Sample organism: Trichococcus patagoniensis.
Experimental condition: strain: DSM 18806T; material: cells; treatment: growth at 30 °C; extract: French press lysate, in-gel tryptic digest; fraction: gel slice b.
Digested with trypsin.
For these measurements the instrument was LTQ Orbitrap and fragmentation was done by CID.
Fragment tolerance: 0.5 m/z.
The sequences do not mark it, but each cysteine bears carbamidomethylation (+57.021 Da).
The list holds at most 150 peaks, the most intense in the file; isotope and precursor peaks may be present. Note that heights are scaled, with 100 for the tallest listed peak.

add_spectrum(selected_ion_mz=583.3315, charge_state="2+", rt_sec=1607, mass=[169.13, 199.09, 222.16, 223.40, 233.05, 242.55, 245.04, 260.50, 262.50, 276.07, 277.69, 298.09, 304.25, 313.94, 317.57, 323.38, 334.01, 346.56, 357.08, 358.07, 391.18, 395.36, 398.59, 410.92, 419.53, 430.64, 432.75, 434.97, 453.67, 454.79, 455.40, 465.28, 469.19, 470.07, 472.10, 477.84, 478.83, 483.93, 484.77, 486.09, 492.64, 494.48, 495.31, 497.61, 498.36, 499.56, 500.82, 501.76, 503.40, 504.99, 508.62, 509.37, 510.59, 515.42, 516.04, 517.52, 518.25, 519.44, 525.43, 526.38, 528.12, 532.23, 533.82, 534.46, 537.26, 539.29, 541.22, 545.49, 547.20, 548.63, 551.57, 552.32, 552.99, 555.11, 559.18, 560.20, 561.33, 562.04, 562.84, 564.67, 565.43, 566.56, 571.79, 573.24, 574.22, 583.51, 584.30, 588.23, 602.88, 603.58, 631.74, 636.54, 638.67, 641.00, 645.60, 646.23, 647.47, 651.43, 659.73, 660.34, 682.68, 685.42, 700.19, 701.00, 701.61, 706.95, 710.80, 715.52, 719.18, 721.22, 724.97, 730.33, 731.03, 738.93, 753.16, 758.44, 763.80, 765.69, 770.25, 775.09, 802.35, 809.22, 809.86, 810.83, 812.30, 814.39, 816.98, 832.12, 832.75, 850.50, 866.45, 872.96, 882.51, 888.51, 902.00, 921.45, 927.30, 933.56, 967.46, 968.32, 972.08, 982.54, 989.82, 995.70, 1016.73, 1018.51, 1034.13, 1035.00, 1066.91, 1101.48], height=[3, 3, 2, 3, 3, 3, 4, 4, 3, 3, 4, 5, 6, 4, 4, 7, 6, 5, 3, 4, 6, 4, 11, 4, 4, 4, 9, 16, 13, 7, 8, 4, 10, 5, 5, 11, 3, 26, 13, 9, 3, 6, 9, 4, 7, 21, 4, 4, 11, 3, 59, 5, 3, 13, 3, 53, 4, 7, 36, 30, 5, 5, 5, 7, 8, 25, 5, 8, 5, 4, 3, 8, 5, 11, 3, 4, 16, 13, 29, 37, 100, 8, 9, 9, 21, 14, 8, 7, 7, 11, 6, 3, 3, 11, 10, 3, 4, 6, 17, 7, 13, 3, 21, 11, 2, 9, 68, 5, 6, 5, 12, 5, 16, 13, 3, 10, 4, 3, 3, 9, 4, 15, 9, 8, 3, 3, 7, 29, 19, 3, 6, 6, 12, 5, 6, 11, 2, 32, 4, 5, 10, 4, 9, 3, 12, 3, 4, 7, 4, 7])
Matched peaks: 334.01 (y3); 434.97 (y4); 517.52 (b10++); 562.84 (y6); 574.22 (precursor-H2O++); 719.18 (y7); 731.03 (b7); 832.12 (b8)
Peptide matches:
- GIIYRGATTTI (99%)
Mods: none; Precursor error: -1.6 ppm; Share of listed intensity explained: 12%; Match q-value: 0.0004; Source protein: Pyruvate kinase (C8U37_10753, A0A2T5ILI6); Protein positions: 575-585; Taxon: Trichococcus patagoniensis; Neutral mass: 1164.648 Da; Residues whose order the peaks leave open: G1-Y4, G6-A7